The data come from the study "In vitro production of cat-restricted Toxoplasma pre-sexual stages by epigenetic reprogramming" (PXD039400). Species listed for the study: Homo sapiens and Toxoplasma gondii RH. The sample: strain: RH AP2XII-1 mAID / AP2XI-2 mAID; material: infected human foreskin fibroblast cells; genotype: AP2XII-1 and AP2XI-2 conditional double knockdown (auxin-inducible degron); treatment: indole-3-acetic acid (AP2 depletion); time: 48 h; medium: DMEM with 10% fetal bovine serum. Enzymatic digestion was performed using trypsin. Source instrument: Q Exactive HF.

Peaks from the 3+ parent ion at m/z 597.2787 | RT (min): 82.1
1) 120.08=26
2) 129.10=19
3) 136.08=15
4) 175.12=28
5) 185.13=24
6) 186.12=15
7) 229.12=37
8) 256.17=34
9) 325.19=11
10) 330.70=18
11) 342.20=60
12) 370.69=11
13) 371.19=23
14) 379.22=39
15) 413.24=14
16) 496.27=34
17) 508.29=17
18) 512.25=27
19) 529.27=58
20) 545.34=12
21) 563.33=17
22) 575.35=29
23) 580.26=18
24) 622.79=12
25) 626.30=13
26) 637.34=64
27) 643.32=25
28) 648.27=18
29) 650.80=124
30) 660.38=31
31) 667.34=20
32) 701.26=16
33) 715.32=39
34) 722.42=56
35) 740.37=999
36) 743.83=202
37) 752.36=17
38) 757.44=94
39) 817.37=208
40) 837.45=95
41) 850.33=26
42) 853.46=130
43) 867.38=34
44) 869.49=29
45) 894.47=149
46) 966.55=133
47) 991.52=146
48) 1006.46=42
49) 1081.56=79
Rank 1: GVFGEGGYRDDEGYLR (prob. 0.99)
Modified residues: none | Chemical formula: C78H112N22O27 | Matched intensity: 25% | Cleavages seen: 10 of 15 | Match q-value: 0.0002 | Neutral mass: 1788.814 Da | Order taken from the database: G1-V2, G6-Y8, G13-L15
Peak annotations:
817.37: y14 2+
743.83: y13 2+
650.80: y11 2+
637.34: y5
1006.46: y8-NH3
715.32: y12 2+
867.38: y7
175.12: y1
512.25: y8 2+
120.08: F immonium
129.10: a2
752.36: y6
508.29: y4
136.08: Y immonium